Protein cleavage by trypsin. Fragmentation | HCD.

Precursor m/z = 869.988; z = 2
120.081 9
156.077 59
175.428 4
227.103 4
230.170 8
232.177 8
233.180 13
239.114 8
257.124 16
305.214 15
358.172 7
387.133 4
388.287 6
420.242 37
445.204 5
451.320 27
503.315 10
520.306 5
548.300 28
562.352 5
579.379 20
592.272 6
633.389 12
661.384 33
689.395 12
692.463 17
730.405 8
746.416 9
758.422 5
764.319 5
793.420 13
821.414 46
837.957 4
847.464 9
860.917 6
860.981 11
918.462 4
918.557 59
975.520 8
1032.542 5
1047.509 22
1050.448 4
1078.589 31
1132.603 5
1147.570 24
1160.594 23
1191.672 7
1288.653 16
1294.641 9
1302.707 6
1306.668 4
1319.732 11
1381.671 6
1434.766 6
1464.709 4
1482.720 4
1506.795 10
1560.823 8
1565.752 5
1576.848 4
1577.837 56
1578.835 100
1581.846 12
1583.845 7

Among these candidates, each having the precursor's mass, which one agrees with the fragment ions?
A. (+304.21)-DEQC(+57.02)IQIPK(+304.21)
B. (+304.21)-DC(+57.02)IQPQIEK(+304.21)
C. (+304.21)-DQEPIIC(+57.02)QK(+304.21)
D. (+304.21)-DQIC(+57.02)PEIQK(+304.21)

D = (+304.21)-DQIC(+57.02)PEIQK(+304.21).

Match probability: 0.99
Explained peaks: 227.103 int PE, 305.214 intact tag, 387.133 int C(+57.02)PE, 420.242 b(1)+, 451.320 y(1)+, 520.306 a(2)+, 548.300 b(2)+, 562.352 y(2)-NH3+, 579.379 y(2)+, 633.389 a(3)+, 661.384 b(3)+, 692.463 y(3)+, 793.420 a(4)+, 821.414 b(4)+, 860.981 precursor-H2O++, 918.462 b(5)+, 918.557 y(5)+, 1047.509 b(6)+, 1078.589 y(6)+, 1132.603 a(7)+, 1160.594 b(7)+, 1191.672 y(7)+, 1288.653 b(8)+, 1302.707 y(8)-NH3+, 1319.732 y(8)+